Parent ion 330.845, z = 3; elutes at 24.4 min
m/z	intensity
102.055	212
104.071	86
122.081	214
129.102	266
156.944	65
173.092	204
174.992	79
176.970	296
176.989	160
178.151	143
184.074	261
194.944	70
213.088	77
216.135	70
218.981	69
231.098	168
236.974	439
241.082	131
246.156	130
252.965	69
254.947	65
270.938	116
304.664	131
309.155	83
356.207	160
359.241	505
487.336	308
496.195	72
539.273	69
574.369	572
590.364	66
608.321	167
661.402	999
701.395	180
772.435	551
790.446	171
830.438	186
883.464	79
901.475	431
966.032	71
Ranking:
* AEESSKIRA [confident, 99%]
Modifications: none | Explained intensity: 52% | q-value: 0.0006 | From protein: Signal recognition particle receptor subunit alpha (SRPRA, P08240) | Location: 124-132 | Stretches of unproven order: A1-E2
Fragment assignments: {"y2": 246.156, "y3": 359.241, "y4": 487.336, "y5": 574.369, "y6": 661.402, "y7": 790.446, "b8": 901.475, "y7-H2O": 772.435, "b8-H2O": 883.464, "a2": 173.092, "int. SK": 216.135, "imm E": 102.055}

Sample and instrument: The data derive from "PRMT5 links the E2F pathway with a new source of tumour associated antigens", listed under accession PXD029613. Taxon: Homo sapiens. Sample conditions: strain: HCT116; material: colon cancer cells. No protease step here; the peptides were measured undigested. The instrument used was Orbitrap Fusion Lumos.